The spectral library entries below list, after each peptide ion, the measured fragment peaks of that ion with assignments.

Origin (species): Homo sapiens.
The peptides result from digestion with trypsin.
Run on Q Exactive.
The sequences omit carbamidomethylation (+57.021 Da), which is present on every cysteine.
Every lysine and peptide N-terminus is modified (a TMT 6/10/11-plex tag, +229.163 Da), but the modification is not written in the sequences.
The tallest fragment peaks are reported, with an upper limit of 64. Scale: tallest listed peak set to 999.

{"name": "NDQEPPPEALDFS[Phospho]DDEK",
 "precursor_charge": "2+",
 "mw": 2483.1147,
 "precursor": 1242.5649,
 "ions": [[115.0861,81],[116.0700,117],[120.0804,85,"imm F"],[141.1016,154],[169.0965,119],[173.1491,168],[175.1186,201],[175.1558,124],[181.0604,77],[186.1523,101],[189.1246,89],[199.0701,96],[199.1074,115],[227.0654,168],[227.1015,156],[230.1695,999,"intact tag"],[240.1344,113],[245.0761,249],[273.2114,162],[298.1379,135,"int PEA"],[311.3969,76],[342.0938,94,"int DDE-18"],[344.2120,188,"b1"],[345.1971,527],[356.1081,92],[360.1021,106,"int DDE"],[376.2752,661,"y1"],[400.2316,143],[401.2124,152],[459.2387,748,"b2"],[464.2718,194],[489.1432,140],[492.2648,225],[505.3185,273,"y2"],[507.3166,303],[508.2770,125,"int PPEAL"],[544.3643,100],[559.3043,198,"a3"],[578.3539,275],[587.2988,471,"b3"],[620.3447,168,"y3"],[649.3893,143],[688.3446,600,"a4"],[716.3386,522,"b4"],[735.3491,649],[746.4390,473],[787.3828,129,"y12-98^2"],[813.3915,214,"b5"],[872.3639,112],[898.4131,249],[951.4573,193,"y6-98"],[1066.4877,121,"y7-98"],[1158.4991,145],[1159.4971,162],[1193.4984,171],[1227.5032,191],[1446.5092,105],[1458.6890,113],[1476.6974,100,"y11-98"],[1573.7518,97,"y12-98"],[1637.8589,95],[1670.7942,123,"y13-98"]]}
Confidence in the match: very high, 99%

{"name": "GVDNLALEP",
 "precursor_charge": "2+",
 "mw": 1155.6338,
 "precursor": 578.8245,
 "ions": [[110.0707,41],[112.0865,23],[115.0206,33],[116.0703,446,"y1"],[120.0804,142],[136.0752,92],[155.0803,29],[157.1334,64,"int LA-28"],[158.0914,39],[166.0856,23],[167.0544,29],[175.1184,135],[176.1586,28],[181.0965,29],[182.0806,25],[183.1120,36],[183.1485,31],[185.1278,34,"int LA"],[187.1068,24],[188.1586,34],[209.0912,22],[215.1382,50,"int LE-28"],[227.0654,30],[227.1018,247,"y2-18"],[230.1694,304,"intact tag"],[241.0809,47],[243.1335,29,"int LE"],[247.1064,26],[284.1233,24],[287.1906,57,"b1"],[301.2430,25],[358.2638,67,"a2"],[359.2122,51],[376.2742,191],[386.2588,87,"b2"],[393.2323,21],[400.2743,26],[403.2863,24],[432.2282,23],[470.2988,39],[473.3270,141],[487.3053,110],[489.3581,52],[501.2856,385,"b3"],[501.3215,34],[529.3173,35],[558.3371,26],[558.3797,30],[586.3746,36],[587.3323,51,"a4"],[587.3792,55],[615.3277,999,"b4"],[632.3052,22],[674.3625,24],[700.4156,281,"a5"],[728.4110,409,"b5"],[733.3379,42],[763.3789,24],[771.4551,87,"a6"],[799.4476,389,"b6"],[864.4247,25],[884.5389,24,"a7"],[912.5302,22,"b7"],[916.4662,25]]}
Confidence in the match: very high, 99%